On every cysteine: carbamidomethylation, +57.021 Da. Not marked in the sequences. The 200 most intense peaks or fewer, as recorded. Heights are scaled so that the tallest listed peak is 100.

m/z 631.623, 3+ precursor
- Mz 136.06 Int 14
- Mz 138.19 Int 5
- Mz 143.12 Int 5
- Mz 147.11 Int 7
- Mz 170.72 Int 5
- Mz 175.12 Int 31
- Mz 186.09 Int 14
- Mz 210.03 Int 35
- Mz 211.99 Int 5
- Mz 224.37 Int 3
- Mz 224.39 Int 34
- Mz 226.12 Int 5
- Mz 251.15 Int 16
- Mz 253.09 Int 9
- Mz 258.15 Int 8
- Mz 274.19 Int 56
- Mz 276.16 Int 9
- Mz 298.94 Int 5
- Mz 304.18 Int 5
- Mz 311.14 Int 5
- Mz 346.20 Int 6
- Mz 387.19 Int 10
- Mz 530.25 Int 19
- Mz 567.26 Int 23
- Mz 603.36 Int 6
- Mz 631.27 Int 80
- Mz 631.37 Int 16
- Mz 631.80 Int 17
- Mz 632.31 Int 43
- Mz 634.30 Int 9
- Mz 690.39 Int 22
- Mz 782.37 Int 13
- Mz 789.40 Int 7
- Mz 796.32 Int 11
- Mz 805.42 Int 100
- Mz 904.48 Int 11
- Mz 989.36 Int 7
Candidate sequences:
1. ANEKDDDNSVDSSNVKR	strong, 90%
PTMs: none
Intensity explained: 27%
Cleavages seen: 6 of 16
Source protein: Pre-mRNA-splicing factor 6 (PRP6, P19735)
Protein's organism: Saccharomyces cerevisiae
Precursor neutral mass: 1891.847 Da
Order not fixed by the main ion series: A1-N2, E3-S9, S13-K16
Annotated peaks: 175.12 (y(1)), 603.36 (y(5)), 690.39 (y(6)), 805.42 (y(7)), 904.48 (y(8)), 186.09 (b(2))

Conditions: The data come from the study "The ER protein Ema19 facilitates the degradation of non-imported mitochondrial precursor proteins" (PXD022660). The study covers Chlamydomonas reinhardtii and Saccharomyces cerevisiae. Conditions of this sample: material: cell lysate; medium: full medium with 2% glucose; extract: GFP-Trap co-immunoprecipitation, on-bead tryptic digest. The digestion used trypsin. Note that the instrument was Q Exactive HF. Note that fragments of known charge are reported as if singly charged.